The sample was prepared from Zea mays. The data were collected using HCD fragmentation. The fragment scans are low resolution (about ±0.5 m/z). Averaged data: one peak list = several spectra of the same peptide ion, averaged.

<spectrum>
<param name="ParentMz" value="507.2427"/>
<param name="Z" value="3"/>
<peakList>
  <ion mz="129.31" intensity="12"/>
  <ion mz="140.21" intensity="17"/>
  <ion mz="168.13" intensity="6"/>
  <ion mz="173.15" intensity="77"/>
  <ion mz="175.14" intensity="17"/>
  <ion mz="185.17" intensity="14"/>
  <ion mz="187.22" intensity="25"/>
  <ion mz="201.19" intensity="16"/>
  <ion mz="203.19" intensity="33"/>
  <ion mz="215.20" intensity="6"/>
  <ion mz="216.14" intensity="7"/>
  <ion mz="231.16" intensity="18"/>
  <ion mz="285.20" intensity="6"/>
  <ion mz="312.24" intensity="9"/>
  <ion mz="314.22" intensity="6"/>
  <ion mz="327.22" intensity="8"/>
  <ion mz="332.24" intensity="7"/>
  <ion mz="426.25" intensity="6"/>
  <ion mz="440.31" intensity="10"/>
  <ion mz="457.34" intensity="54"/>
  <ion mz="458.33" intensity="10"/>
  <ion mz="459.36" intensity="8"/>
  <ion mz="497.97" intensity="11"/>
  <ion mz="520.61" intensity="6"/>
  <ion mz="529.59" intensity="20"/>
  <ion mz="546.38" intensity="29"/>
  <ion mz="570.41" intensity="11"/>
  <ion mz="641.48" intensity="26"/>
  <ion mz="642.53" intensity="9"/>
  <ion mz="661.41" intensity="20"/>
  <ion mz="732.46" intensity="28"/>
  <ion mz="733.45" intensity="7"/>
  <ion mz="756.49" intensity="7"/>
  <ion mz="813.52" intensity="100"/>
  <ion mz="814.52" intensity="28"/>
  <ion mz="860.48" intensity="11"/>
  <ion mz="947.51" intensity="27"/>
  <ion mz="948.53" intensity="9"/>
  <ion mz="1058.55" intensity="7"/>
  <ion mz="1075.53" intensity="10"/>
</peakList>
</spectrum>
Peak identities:
- 175.14: y_1
- 203.19: a_2
- 231.16: b_2
- 312.24: y_2
- 314.22: b_3-H2O
- 332.24: b_3
- 546.38: y_4
- 661.41: y_5
- 732.46: y_6
- 733.45: y_6 M+1
- 860.48: y_7
- 947.51: y_8
- 948.53: y_8 M+1
- 1058.55: y_9-NH3
- 1075.53: y_9
Rank 1: TETLQSQADSFHR
Estimated confidence: 99%
Other candidates: none
PTMs: none
Calculated monoisotopic mass: 1518.7063 Da
Explained intensity: 32%